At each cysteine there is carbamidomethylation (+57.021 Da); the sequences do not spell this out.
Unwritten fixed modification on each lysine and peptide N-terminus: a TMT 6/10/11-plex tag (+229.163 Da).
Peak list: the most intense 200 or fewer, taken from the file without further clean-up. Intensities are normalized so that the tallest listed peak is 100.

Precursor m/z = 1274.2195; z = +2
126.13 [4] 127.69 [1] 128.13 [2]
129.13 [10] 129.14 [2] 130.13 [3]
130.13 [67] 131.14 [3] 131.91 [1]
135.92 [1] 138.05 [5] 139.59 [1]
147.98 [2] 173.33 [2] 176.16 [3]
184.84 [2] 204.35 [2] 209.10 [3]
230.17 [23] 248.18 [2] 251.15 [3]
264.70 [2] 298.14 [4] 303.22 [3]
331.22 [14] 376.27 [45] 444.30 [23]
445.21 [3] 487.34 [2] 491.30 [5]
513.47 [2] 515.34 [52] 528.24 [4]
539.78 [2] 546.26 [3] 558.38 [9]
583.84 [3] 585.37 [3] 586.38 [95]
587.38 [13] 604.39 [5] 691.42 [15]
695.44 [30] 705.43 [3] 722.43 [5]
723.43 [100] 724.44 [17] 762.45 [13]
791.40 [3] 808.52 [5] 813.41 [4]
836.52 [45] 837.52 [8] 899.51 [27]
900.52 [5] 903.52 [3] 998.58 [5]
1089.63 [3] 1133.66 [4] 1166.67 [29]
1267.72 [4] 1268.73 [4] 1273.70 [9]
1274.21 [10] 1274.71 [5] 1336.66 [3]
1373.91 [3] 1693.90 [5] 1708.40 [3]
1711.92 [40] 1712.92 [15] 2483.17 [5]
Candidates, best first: {"TLAAHLPAEFTPAVHASLDK": "99%"}
Elemental formula: C111[13C]8H189N27[15N]2O32
Bonds covered: 16 of 19
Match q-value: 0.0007
Taxon: Homo sapiens
Measured neutral mass: 2546.424 Da
Termini: one end was not made by the enzyme
Order taken from the database: P7-E9, P12-A13
Fragment matches:
126.13	tag reporter
128.13	tag reporter
129.13	tag reporter
129.14	tag reporter
130.13	tag reporter
130.13	tag reporter
131.14	tag reporter
209.10	internal-AH
230.17	whole tag
251.15	internal-HL
298.14	internal-PAE
303.22	a1
331.22	b1
376.27	y1
444.30	b2
445.21	internal-PAEF
487.34	a3
491.30	y2
515.34	b3
546.26	internal-PAEFT
558.38	a4
586.38	b4
587.38	b4 M+1
604.39	y3
691.42	y4
695.44	a5
705.43	b5-H2O
723.43	b5
724.44	b5 M+1
762.45	y5
808.52	a6
836.52	b6
837.52	b6 M+1
899.51	y6
900.52	y6 M+1
998.58	y7
1133.66	b9
1166.67	y9
1267.72	y10
1268.73	y10 M+1
1274.21	parent++
1274.71	parent++ M+1
1693.90	y14-H2O
1711.92	y14
1712.92	y14 M+1

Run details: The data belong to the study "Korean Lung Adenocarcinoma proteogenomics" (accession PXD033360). organism=Homo sapiens. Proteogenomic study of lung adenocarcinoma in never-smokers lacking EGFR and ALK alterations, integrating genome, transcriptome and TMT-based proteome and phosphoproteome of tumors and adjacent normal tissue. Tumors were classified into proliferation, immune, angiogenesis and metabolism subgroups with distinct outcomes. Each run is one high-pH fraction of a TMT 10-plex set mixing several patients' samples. Experimental condition: material: lung tissue; clinical group: never-smoker lung adenocarcinoma without EGFR or ALK alteration; extract: tryptic peptides, high-pH reversed-phase fraction, global proteome; fraction: 19. Peptides were generated by digestion with trypsin. Instrument used: Q Exactive. Fragmentation used: HCD.